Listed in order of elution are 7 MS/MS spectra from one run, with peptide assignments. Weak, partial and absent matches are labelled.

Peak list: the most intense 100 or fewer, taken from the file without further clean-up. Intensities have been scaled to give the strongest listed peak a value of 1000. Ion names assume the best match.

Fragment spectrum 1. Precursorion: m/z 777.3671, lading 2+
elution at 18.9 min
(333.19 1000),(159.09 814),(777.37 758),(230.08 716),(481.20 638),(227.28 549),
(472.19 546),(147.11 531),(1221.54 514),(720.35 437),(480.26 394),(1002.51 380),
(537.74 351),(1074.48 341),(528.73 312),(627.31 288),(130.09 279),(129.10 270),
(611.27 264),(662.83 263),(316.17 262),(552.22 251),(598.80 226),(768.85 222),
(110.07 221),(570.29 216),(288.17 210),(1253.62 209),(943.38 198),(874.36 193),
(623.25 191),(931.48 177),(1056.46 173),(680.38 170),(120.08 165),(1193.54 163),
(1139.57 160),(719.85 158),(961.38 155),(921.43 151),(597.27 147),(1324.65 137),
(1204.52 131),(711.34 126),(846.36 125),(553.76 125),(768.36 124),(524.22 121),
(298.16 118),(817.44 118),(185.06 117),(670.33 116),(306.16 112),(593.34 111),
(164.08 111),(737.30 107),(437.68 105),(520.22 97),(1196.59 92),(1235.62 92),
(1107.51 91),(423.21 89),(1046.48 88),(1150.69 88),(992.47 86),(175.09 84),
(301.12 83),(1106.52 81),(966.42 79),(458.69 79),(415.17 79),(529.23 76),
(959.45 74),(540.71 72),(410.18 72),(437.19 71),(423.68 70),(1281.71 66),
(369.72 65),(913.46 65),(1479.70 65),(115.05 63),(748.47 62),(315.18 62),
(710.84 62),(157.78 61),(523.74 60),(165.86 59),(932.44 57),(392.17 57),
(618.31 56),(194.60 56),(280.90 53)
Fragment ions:
147.11 → y1 +K
333.19 → y2 +W
480.26 → y3 +F
593.34 → y4 +L
680.38 → y5 +S
817.44 → y6 +H
931.48 → y7 +N
1002.51 → y8 +A
1139.57 → y9 +H
570.29 → y9²⁺
1196.59 → y10 +G
598.80 → y10²⁺
1253.62 → y11 +G
627.31 → y11²⁺
1324.65 → y12 +A
662.83 → y12²⁺
720.35 → y13²⁺ +N[+0.9840]
230.08 → b2 +NN[+0.9840]
301.12 → b3 +A
552.22 → b6 +GGH
623.25 → b7 +A
737.30 → b8 +N
874.36 → b9 +H
437.68 → b9²⁺
961.38 → b10 +S
481.20 → b10²⁺
1074.48 → b11 +L
537.74 → b11²⁺
1221.54 → b12 +F
611.27 → b12²⁺
129.10 → y1-H2O
130.09 → y1-NH3
315.18 → y2-H2O
316.17 → y2-NH3
913.46 → y7-H2O
618.31 → y11-H2O²⁺
711.34 → y13-H2O²⁺
943.38 → b10-H2O
472.19 → b10-H2O²⁺
1056.46 → b11-H2O
528.73 → b11-H2O²⁺
529.23 → b11-NH3²⁺
1204.52 → b12-NH3
524.22 → a6
846.36 → a9
1046.48 → a11
1193.54 → a12
768.36 → p-H2O²⁺
768.85 → p-NH3²⁺
777.37 → p²⁺
115.05 → int GG
410.18 → int ANHS
110.07 → H immonium
120.08 → F immonium
159.09 → W immonium
Match: NN[+0.9840]AGGHANHSLFWK
Confidence: uncertain
Not ruled out: N[+0.9840]NAGGHANHSLFWK (uncertain)
Too few site-determining ions to place the modification firmly.
Measured neutral mass: 1552.720 Da

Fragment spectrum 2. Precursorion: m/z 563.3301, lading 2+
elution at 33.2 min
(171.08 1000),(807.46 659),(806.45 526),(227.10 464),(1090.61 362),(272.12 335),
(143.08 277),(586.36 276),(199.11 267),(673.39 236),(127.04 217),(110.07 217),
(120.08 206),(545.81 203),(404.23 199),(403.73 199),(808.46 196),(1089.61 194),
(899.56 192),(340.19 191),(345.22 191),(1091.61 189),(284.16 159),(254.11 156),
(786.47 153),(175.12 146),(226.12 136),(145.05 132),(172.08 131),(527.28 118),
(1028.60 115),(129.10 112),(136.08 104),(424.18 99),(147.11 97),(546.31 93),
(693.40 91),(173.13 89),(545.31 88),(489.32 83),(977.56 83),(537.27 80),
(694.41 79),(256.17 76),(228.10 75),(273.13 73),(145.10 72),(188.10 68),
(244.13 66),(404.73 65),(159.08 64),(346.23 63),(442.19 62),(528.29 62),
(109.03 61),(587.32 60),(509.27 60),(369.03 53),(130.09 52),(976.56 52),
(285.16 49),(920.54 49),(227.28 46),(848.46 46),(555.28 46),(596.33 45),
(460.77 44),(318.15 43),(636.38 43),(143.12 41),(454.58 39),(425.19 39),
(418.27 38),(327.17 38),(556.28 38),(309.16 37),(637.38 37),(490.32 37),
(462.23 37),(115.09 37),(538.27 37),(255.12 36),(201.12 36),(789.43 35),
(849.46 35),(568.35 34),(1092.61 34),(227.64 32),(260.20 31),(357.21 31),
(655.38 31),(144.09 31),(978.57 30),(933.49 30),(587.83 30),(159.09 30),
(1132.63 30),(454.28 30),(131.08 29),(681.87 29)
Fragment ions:
147.11 → y1 +K
260.20 → y2 +L
418.27 → y4 +GT
586.36 → y6 +PA
673.39 → y7 +S
786.47 → y8 +L
899.56 → y9 +L
1028.60 → y10 +E
227.10 → b2 +PE
340.19 → b3 +L
129.10 → y1-H2O
130.09 → y1-NH3
568.35 → y6-H2O
655.38 → y7-H2O
199.11 → a2
226.12 → int PAG
327.17 → int PAGT
Match: PELLSPAGTLK
Confidence: secure
Not ruled out: nothing close
Mods: none
Backbone bonds with an ion: 8 of 10
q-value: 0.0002
Measured neutral mass: 1124.646 Da

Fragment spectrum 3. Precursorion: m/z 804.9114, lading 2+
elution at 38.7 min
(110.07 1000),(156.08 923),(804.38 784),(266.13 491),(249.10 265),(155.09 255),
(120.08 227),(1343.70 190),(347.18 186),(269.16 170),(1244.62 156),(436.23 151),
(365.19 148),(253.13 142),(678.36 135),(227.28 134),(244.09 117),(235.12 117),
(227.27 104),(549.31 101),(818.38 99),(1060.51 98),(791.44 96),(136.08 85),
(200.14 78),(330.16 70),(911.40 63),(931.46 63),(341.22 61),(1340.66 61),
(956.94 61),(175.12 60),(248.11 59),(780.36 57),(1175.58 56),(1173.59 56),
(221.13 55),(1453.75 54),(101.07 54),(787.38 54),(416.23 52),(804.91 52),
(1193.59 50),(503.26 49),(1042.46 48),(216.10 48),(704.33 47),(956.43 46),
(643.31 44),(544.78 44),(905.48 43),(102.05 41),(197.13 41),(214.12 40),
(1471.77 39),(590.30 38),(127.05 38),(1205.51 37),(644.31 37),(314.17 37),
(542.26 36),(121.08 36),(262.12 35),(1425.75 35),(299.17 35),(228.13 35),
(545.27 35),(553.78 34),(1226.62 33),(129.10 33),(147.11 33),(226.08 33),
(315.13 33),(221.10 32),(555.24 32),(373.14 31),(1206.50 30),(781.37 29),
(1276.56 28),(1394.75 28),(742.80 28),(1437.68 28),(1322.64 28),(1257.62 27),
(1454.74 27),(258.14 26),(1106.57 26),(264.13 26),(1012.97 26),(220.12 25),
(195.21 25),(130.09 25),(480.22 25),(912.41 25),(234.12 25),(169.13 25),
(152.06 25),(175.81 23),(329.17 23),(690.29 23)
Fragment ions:
156.08 → y1 +H
269.16 → y2 +L
416.23 → y3 +F
503.26 → y4 +S
590.30 → y5 +S
704.33 → y6 +N
818.38 → y7 +N
931.46 → y8 +I
1060.51 → y9 +E
1173.59 → y10 +L
1244.62 → y11 +A
1343.70 → y12 +V
1471.77 → y13 +Q
266.13 → b2 +HQ
365.19 → b3 +V
436.23 → b4 +A
549.31 → b5 +L
678.36 → b6 +E
791.44 → b7 +I
905.48 → b8 +N
553.78 → b10²⁺ +NS
1193.59 → b11 +S
1340.66 → b12 +F
1453.75 → b13 +L
1226.62 → y11-H2O
248.11 → b2-H2O
249.10 → b2-NH3
347.18 → b3-H2O
544.78 → b10-H2O²⁺
545.27 → b10-NH3²⁺
1175.58 → b11-H2O
1322.64 → b12-H2O
1425.75 → a13
804.91 → p²⁺
200.14 → int QV-CO
228.13 → int QV
299.17 → int QVA
314.17 → int ALE
101.07 → Q immonium
102.05 → E immonium
110.07 → H immonium
120.08 → F immonium
121.08 → F immonium iso1
1454.74 → b13 iso1
Match: HQVALEINNSSFLH
Confidence: secure
Not ruled out: nothing close
Mods: none
Backbone bonds with an ion: 13 of 13
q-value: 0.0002
Measured neutral mass: 1607.808 Da

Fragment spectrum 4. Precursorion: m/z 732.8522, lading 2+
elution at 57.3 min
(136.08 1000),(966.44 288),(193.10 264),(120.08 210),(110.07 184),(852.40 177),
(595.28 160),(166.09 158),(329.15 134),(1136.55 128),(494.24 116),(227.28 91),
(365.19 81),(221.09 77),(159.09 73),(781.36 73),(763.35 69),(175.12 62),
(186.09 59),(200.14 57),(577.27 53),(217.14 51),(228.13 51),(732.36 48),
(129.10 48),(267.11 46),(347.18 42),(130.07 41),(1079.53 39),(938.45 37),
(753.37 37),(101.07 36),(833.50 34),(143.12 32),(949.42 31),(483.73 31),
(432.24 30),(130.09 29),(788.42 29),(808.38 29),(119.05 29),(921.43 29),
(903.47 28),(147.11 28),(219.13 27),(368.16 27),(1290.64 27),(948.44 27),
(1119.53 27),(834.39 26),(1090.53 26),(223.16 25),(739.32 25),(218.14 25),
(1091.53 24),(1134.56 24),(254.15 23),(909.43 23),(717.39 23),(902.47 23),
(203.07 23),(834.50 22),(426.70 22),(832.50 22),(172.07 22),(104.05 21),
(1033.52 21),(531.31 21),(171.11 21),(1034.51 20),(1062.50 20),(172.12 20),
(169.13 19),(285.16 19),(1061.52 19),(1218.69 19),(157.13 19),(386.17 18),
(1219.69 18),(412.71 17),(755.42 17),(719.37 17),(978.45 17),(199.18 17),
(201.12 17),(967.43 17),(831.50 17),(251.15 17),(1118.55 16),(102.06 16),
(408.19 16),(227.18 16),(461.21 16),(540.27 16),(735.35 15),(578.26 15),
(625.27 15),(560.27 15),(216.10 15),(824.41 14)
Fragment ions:
166.09 → y1 +F
329.15 → y2 +Y
386.17 → y3 +G
228.13 → b2 +NI
365.19 → b3 +H
494.24 → b4 +E
595.28 → b5 +T
781.36 → b6 +W
852.40 → b7 +A
426.70 → b7²⁺
966.44 → b8 +N
483.73 → b8²⁺
1079.53 → b9 +I
540.27 → b9²⁺
1136.55 → b10 +G
347.18 → b3-H2O
577.27 → b5-H2O
578.26 → b5-NH3
763.35 → b6-H2O
834.39 → b7-H2O
948.44 → b8-H2O
949.42 → b8-NH3
1061.52 → b9-H2O
1062.50 → b9-NH3
1118.55 → b10-H2O
1119.53 → b10-NH3
560.27 → b10-NH3²⁺
200.14 → a2
753.37 → a6
824.41 → a7
938.45 → a8
143.12 → int IG-CO
171.11 → int IG
186.09 → int AN
193.10 → int GY-CO
221.09 → int GY
223.16 → int IH-CO
251.15 → int IH
267.11 → int HE
285.16 → int NIG
368.16 → int HET
102.06 → E immonium
110.07 → H immonium
120.08 → F immonium
136.08 → Y immonium
159.09 → W immonium
Match: NIHETWANIGYF
Confidence: secure
Not ruled out: nothing close
Mods: none
Backbone bonds with an ion: 10 of 11
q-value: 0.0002
Measured neutral mass: 1463.690 Da

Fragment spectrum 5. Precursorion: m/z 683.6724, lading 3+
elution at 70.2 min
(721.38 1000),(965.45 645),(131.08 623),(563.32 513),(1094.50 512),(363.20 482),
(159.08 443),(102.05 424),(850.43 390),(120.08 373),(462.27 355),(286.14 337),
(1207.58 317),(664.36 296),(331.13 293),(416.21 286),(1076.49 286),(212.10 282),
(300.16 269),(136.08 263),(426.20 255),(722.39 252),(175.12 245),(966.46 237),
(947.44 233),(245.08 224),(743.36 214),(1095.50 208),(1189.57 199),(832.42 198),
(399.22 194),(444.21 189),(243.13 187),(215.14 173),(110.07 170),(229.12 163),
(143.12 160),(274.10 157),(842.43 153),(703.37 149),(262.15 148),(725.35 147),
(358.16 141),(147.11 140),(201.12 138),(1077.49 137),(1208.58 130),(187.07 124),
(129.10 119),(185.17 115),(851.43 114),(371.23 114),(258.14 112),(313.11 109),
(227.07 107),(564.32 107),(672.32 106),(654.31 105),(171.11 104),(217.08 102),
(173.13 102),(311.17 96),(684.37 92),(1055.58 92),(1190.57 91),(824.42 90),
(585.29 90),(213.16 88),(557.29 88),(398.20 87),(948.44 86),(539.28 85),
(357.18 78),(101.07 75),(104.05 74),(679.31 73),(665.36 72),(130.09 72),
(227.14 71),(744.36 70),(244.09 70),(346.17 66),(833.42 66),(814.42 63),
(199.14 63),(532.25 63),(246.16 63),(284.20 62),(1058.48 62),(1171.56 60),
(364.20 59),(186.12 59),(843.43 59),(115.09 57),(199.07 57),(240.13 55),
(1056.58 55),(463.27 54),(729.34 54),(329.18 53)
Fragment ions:
175.12 → y1 +R
262.15 → y2 +S
363.20 → y3 +T
462.27 → y4 +V
563.32 → y5 +T
664.36 → y6 +T
721.38 → y7 +G
850.43 → y8 +E
965.45 → y9 +D
1094.50 → y10 +E
1207.58 → y11 +L
159.08 → b2 +SA
274.10 → b3 +D
331.13 → b4 +G
444.21 → b5 +I
557.29 → b6 +L
672.32 → b7 +D
743.36 → b8 +A
842.43 → b9 +V
346.17 → y3-NH3
703.37 → y7-H2O
832.42 → y8-H2O
947.44 → y9-H2O
1076.49 → y10-H2O
1189.57 → y11-H2O
313.11 → b4-H2O
426.20 → b5-H2O
539.28 → b6-H2O
654.31 → b7-H2O
725.35 → b8-H2O
824.42 → b9-H2O
131.08 → a2
416.21 → a5
143.12 → int GI-CO
171.11 → int GI
173.13 → int TV-CO
185.17 → int VL-CO
187.07 → int AD
201.12 → int TV
213.16 → int VL
215.14 → int LE-CO
217.08 → int ED-CO
227.07 → int ED-H2O
229.12 → int LD
243.13 → int LE
244.09 → int ADG
245.08 → int ED
284.20 → int GIL
286.14 → int DGI
300.16 → int LDA
357.18 → int ADGI
358.16 → int LED
399.22 → int DGIL
102.05 → E immonium
364.20 → y3 iso1
463.27 → y4 iso1
564.32 → y5 iso1
665.36 → y6 iso1
722.39 → y7 iso1
744.36 → b8 iso1
833.42 → y8-H2O iso1
843.43 → b9 iso1
851.43 → y8 iso1
948.44 → y9-H2O iso1
966.46 → y9 iso1
1077.49 → y10-H2O iso1
1095.50 → y10 iso1
1190.57 → y11-H2O iso1
1208.58 → y11 iso1
Match: SADGILDAVLEDEGTTVTSR
Confidence: secure
Not ruled out: nothing close
Mods: none
Backbone bonds with an ion: 18 of 19
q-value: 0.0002
Measured neutral mass: 2047.995 Da

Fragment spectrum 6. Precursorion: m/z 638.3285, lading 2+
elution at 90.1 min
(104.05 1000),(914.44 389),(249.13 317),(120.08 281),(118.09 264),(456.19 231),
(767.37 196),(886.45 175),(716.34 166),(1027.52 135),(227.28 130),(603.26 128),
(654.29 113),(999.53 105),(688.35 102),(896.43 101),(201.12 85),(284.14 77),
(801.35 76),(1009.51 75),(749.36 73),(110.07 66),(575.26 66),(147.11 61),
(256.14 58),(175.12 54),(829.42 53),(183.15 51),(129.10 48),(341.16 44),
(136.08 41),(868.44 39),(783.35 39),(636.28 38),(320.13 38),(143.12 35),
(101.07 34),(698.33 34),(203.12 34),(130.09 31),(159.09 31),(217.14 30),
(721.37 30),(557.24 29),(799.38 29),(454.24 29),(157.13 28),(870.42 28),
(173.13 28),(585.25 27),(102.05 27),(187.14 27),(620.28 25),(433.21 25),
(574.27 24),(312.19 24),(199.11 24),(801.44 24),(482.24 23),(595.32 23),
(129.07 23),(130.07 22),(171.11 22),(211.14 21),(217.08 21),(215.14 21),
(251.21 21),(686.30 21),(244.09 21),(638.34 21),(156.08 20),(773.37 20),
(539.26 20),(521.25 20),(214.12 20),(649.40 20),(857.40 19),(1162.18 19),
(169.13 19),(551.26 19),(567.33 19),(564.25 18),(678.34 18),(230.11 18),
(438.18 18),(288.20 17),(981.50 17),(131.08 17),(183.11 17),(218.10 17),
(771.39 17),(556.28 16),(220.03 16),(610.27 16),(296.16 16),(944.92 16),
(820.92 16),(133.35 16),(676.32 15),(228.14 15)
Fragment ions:
118.09 → y1 +V
249.13 → y2 +M
211.14 → b2 +LP
312.19 → b3 +T
595.32 → b5 +PW
767.37 → b7 +GD
914.44 → b8 +F
1027.52 → b9 +L
749.36 → b7-H2O
896.43 → b8-H2O
1009.51 → b9-H2O
183.15 → a2
567.33 → a5
886.45 → a8
999.53 → a9
171.11 → int PT-CO
199.11 → int PT
256.14 → int PW-CO
284.14 → int PW
296.16 → int PTP
320.13 → int GDF
341.16 → int PWG
433.21 → int GDFL
456.19 → int PWGD
482.24 → int PTPW
539.26 → int PTPWG
603.26 → int PWGDF
654.29 → int PTPWGD
716.34 → int PWGDFL
104.05 → M immonium
120.08 → F immonium
159.09 → W immonium
Match: LPTPWGDFLMV
Confidence: secure
Not ruled out: nothing close
Mods: none
Backbone bonds with an ion: 7 of 10
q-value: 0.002
Measured neutral mass: 1274.642 Da

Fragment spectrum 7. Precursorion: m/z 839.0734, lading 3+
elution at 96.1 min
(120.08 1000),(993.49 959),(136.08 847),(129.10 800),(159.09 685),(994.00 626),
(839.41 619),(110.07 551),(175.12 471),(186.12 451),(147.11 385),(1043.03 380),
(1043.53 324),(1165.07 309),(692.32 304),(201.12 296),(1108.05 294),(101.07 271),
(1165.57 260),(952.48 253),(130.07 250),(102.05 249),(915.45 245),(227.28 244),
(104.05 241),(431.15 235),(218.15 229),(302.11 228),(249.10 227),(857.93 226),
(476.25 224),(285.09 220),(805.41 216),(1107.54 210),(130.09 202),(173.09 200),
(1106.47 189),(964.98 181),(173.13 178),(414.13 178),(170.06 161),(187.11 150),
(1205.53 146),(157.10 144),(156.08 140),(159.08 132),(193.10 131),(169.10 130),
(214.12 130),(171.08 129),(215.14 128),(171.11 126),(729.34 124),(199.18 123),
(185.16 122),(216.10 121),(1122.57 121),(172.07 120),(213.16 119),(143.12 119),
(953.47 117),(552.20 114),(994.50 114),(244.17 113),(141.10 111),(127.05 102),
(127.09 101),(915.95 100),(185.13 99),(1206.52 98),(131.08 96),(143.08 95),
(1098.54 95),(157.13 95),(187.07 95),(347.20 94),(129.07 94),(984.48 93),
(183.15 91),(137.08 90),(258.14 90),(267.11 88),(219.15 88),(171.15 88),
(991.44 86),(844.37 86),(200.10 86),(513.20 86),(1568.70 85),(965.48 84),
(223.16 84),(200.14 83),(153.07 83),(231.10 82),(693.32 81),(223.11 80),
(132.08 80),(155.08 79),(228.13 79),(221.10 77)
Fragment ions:
175.12 → y1 +R
347.20 → y3 +TA
476.25 → y4 +E
692.32 → y6 +TD
805.41 → y7 +L
952.48 → y8 +F
1122.57 → y10 +GL
857.93 → y16²⁺
915.45 → y17²⁺ +D
964.98 → y18²⁺ +V
993.49 → y19²⁺ +G
1043.03 → y20²⁺ +V
1107.54 → y21²⁺ +E
1165.07 → y22²⁺ +D
302.11 → b2 +WD
431.15 → b3 +E
984.48 → y19-H2O²⁺
1098.54 → y21-H2O²⁺
102.05 → E immonium
120.08 → F immonium
159.09 → W immonium
693.32 → y6 iso1
915.95 → y17²⁺ iso1
953.47 → y8 iso1
965.48 → y18²⁺ iso1
994.00 → y19²⁺ iso1
994.50 → y19²⁺ iso2
1043.53 → y20²⁺ iso1
1108.05 → y21²⁺ iso1
1165.57 → y22²⁺ iso1
Match: WDEVGVDVVAEATGLFLTDETAR with a sodium ion in place of a proton (+21.982 Da); the site is not settled
Confidence: uncertain
Not ruled out: WDEVGVDVVAEATGIFLTDETAR plus a sodium ion in place of a proton (+21.982 Da), site not determined (uncertain)
Leucine and isoleucine cannot be told apart here.
Measured neutral mass: 2514.198 Da

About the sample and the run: Proteolysis: trypsin. MS/MS fragmentation: HCD.